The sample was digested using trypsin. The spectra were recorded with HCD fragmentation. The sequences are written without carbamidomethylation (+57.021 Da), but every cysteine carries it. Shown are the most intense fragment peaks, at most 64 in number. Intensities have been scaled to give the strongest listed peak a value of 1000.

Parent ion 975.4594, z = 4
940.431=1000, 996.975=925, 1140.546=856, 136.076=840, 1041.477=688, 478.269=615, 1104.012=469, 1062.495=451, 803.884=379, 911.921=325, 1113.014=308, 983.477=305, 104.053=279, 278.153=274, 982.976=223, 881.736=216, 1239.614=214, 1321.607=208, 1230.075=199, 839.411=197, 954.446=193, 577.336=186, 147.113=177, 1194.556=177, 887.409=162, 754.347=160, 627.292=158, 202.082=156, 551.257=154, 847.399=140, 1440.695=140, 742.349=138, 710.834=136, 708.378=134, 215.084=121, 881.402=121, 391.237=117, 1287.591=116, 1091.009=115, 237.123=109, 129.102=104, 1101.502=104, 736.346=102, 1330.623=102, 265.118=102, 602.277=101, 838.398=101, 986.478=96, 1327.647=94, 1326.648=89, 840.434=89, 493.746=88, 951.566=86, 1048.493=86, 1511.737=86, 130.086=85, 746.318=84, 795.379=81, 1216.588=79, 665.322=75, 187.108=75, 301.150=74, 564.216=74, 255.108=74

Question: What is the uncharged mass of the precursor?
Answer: Mass (neutral) 3897.808 Da, computed as (m/z − 1.00728) × 4.

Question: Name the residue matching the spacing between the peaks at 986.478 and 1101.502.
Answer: Gap 115.024: aspartate (D), residue mass 115.027.

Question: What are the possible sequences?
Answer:
#1 FRGQERPDDFTASVSEGIMTYANSVVSDMMVSIMK	0.99

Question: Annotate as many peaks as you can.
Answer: {"104.053": "immonium M", "129.102": "y1-18", "130.086": "y1-17", "136.076": "immonium Y", "147.113": "y1", "187.108": "internal-SV", "202.082": "internal-NS", "237.123": "internal-TY-28", "265.118": "internal-TY", "278.153": "y2", "301.150": "internal-NSV", "391.237": "y3", "478.269": "y4", "493.746": "b8^2", "551.257": "b9^2", "577.336": "y5", "627.292": "b17^3", "708.378": "y6", "710.834": "b12^2", "742.349": "b20^3", "754.347": "b13^2", "795.379": "b14-17^2", "803.884": "b14^2", "838.398": "b15-18^2", "839.411": "y7", "847.399": "b15^2", "887.409": "b24^3", "911.921": "b16^2", "940.431": "b17^2", "954.446": "y8", "986.478": "b8", "996.975": "b18^2", "1041.477": "y9", "1062.495": "b19^2", "1101.502": "b9", "1104.012": "b20-18^2", "1113.014": "b20^2", "1140.546": "y10", "1194.556": "b21^2", "1230.075": "b22^2", "1239.614": "y11", "1321.607": "b24-18^2", "1326.648": "y12", "1327.647": "y12 M+1", "1440.695": "y13", "1511.737": "y14"}

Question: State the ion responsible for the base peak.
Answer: That's b17^2 at m/z 940.431, in other words the first 17 residues (FRGQERPDDFTASVSEG), charge 2+.

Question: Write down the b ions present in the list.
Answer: b8, b9, b12, b13, b14, b15, b16, b17, b18, b19, b20, b21, b22 and b24.

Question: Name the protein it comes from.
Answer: A-kinase anchor protein 3 (AKAP3, O75969), residues 268 to 302.

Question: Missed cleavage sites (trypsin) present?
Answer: Missed cleavage count: 1; located after R2.